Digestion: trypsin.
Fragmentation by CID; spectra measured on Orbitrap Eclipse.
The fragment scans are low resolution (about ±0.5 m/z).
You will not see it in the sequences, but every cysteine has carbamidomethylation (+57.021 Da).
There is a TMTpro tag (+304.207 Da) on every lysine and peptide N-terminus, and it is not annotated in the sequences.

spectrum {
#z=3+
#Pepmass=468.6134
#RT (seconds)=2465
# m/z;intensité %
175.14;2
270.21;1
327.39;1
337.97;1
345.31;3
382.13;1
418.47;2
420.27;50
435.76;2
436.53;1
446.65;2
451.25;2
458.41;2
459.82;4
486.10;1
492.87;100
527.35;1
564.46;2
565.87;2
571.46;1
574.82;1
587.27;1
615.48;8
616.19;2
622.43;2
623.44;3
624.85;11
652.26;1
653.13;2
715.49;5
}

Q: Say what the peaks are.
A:
492.87	y8²⁺
420.27	b1
615.48	b8²⁺
715.49	y6
345.31	y3
175.14	y1

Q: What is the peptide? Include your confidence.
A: DLRQELAVR
Reliability: 99%

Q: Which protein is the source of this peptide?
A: Nuclear distribution protein nudE-like 1 (NDEL1, Q9GZM8), residues 176 to 184.